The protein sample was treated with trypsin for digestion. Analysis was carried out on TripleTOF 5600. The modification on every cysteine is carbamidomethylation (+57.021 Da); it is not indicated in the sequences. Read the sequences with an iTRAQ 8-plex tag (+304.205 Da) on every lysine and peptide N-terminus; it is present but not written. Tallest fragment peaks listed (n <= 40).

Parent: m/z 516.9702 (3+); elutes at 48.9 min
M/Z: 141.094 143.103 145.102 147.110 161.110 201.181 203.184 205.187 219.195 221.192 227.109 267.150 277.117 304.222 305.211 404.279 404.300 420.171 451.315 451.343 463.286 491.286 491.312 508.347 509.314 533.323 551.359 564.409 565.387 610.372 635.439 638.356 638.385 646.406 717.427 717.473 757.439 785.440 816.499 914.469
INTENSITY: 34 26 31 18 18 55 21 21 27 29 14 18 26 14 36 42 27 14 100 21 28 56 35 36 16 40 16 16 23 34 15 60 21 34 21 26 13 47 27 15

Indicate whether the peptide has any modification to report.
No, none.

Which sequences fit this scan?
WFFEALK [confident, 99%]

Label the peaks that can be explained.
451.315 -> y(1) | 564.409 -> y(2) | 635.439 -> y(3) | 491.286 -> b(1) | 638.356 -> b(2) | 785.440 -> b(3) | 914.469 -> b(4) | 610.372 -> a(2) | 757.439 -> a(3) | 305.211 -> intact tag

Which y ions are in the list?
y1, y2 and y3.

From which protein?
TLC domain-containing protein (TLCD4, A0ABI7Y9A7), residues 159 to 165.